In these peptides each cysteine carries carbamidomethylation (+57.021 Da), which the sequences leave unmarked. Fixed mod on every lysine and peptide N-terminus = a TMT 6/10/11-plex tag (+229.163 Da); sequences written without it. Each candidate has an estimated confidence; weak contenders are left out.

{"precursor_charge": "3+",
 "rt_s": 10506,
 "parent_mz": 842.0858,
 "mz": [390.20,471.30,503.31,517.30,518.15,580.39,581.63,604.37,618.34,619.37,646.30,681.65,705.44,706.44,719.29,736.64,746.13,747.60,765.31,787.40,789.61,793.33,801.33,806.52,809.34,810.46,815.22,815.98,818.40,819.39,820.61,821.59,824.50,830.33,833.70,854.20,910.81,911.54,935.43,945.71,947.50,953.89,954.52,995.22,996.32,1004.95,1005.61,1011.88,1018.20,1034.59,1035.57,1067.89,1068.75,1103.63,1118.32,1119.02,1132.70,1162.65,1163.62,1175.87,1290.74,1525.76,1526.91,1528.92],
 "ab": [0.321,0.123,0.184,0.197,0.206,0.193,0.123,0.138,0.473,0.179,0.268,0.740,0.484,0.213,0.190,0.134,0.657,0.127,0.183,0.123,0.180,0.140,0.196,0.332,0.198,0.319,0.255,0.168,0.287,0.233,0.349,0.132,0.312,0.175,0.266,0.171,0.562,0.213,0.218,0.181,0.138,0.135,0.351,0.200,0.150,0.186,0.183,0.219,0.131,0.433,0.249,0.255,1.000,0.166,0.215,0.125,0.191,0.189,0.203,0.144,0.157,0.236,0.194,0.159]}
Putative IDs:
1) VAM(+15.99)TASEVQQAESEISDIQSR (confidence 99%)
Mods: oxidation on M3
Molecular formula: C100[13C]4H175N28[15N]O41S
Calculated mass: 2523.2326 Da
Precursor error: +1.2 ppm
Share of listed intensity explained: 42%
Cleavages seen: 13 of 20
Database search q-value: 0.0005
Species: Mus musculus
Order not fixed by the main ion series: V1-A5, V8-Q9, E12-S13, Q19-S20
Ion assignments: 390.20 (y3), 503.31 (y4), 618.34 (y5), 619.37 (y5+i), 681.65 (b11^2 or y12^2), 705.44 (y6), 706.44 (y6+i), 719.29 (b5), 746.13 (y13^2 or b12^2), 789.61 (b13^2), 806.52 (b6), 818.40 (y7), 854.20 (b14^2), 910.81 (b15^2), 935.43 (b7), 947.50 (y8), 953.89 (b16^2), 1034.59 (y9 or b8), 1162.65 (b9), 1163.62 (y10), 1175.87 (b20^2), 1290.74 (b10)

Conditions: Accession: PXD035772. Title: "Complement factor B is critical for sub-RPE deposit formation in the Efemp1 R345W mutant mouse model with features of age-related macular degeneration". The sample was sourced from Mus musculus. Digestion enzyme: trypsin. The peptide ions were fragmented by CID; the mass spectrometer was Orbitrap Fusion Lumos. Fragment m/z values are accurate only to about 0.5.